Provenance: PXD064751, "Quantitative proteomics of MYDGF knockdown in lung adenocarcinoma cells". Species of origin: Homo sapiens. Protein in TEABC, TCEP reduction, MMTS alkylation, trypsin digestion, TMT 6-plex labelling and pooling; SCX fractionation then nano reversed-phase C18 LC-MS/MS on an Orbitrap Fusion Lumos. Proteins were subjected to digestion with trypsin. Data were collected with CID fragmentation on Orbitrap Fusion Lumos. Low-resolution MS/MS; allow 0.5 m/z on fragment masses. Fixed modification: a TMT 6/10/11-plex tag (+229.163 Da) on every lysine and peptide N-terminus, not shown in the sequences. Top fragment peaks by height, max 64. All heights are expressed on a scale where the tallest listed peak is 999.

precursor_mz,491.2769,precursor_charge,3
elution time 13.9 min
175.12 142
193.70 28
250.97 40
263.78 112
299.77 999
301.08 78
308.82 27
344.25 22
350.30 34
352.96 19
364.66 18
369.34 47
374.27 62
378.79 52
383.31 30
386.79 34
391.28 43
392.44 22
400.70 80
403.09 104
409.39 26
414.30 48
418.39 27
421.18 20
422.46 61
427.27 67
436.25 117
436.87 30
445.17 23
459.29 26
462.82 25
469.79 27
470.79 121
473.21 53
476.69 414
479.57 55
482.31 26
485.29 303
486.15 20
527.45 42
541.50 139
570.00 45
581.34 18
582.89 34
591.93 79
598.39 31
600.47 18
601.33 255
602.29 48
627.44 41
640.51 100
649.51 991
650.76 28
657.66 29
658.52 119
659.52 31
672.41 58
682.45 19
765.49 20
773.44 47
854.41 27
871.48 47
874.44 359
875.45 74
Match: RPDTTAPLTDR (confidence 0.99)
Elemental formula: C59[13C]4H107N18[15N]O21 | Precursor error: +6.5 ppm | Bonds covered: 7 of 10 | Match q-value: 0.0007 | Organism: Homo sapiens | Precursor neutral mass: 1470.809 Da
Peak labels: 175.12: y1; 391.28: y3; 601.33: y5; 672.41: y6; 773.44: y7; 874.44: y8; 598.39: b3; 299.77: b3^2+; 400.70: b5^2+; 871.48: b6; 436.25: b6^2+; 541.50: b8^2+; 591.93: b9^2+; 649.51: b10^2+; 640.51: b10-18^2+; 602.29: y5 iso1; 875.45: y8 iso1